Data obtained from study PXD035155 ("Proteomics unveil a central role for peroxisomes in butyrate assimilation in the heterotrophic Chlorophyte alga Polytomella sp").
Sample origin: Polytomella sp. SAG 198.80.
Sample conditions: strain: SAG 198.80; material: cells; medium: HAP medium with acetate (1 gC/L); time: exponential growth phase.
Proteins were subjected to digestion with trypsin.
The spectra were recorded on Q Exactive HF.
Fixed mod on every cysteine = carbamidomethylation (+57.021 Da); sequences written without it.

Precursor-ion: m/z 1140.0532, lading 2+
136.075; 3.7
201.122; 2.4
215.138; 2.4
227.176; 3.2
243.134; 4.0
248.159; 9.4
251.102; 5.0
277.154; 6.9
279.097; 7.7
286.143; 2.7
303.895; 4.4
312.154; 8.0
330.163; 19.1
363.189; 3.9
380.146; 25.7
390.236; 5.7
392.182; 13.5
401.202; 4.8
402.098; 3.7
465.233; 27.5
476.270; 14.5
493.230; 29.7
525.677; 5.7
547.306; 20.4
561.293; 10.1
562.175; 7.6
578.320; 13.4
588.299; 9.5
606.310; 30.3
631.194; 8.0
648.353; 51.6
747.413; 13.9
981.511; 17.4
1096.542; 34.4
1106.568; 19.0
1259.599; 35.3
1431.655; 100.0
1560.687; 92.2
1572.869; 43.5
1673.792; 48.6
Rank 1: LTDYLIEGDYDSFVTALDTK, firm
Modifications: none; Chemical formula: C103H155N21O37; Explained intensity: 85%; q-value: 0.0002; From protein: WW domain-containing protein (PPAR00522_LOCUS7118, A0A7S0UVU5); Precursor neutral mass: 2278.092 Da; Order not fixed by the main ion series: L1-T2, G8-D9, S12-F13, T19-K20
Fragment annotation: 1431.655: y13 | 1560.687: y14 | 648.353: y6 | 1673.792: y15 | 1259.599: y11 | 1096.542: y10 | 606.310: b5 | 493.230: b4 | 465.233: a4 | 380.146: internal TDY | 547.306: y5 | 330.163: b3 | 981.511: y9 | 476.270: y4 | 747.413: y7 | 392.182: internal DYL | 588.299: b5-H2O | 248.159: y2 | 312.154: b3-H2O | 279.097: internal DY | 277.154: internal YL | 390.236: internal YLI | 251.102: internal DY-CO | 401.202: internal TALD | 243.134: internal IE | 363.189: y3 | 136.075: Imm-Y | 227.176: internal LI | 215.138: b2 | 201.122: internal VT